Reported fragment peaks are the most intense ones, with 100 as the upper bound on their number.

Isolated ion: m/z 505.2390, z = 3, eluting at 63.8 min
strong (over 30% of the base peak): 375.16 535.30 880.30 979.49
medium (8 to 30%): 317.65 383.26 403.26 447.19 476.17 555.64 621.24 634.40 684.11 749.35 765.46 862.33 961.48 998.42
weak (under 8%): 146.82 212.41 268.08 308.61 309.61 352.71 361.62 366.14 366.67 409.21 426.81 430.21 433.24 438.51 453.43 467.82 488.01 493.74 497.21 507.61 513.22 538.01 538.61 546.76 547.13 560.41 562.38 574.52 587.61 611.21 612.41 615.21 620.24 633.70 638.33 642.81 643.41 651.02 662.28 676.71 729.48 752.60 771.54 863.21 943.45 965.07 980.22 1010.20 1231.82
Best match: DDHPGVQMVMEQK (prob. 99%)
Modified residues: none | Chemical formula: C62H100N18O22S2 | Cleavages seen: 8 of 12 | From protein: sulfate adenylyltransferase (sat, A0A975BU56) | Stretches of unproven order: H3-V6
Interpreted peaks: 268.08: y4²⁺, 317.65: y5²⁺, 375.16: b7²⁺, 383.26: y6²⁺, 447.19: b4-H2O or y7²⁺, 535.30: y4, 555.64: b10²⁺, 620.24: b11²⁺, 621.24: b6, 634.40: y5, 642.81: y11²⁺, 684.11: b12²⁺, 749.35: b7, 765.46: y6, 862.33: b8-H2O, 863.21: b8-H2O 13C, 880.30: b8, 961.48: b9-H2O, 979.49: b9

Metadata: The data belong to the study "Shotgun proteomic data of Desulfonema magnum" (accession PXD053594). The biological source of the sample is Desulfonema magnum str. Montpellier. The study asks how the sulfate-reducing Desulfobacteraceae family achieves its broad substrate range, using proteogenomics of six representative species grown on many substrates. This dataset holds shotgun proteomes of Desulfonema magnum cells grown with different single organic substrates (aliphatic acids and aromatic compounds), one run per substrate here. Experimental condition: material: cells; medium: succinate; extract: whole-cell lysate, in-solution tryptic digest (shotgun). The protease here was trypsin. Recorded on Bruker Daltonics amaZon series. Low-resolution MS/MS; allow 0.5 m/z on fragment masses.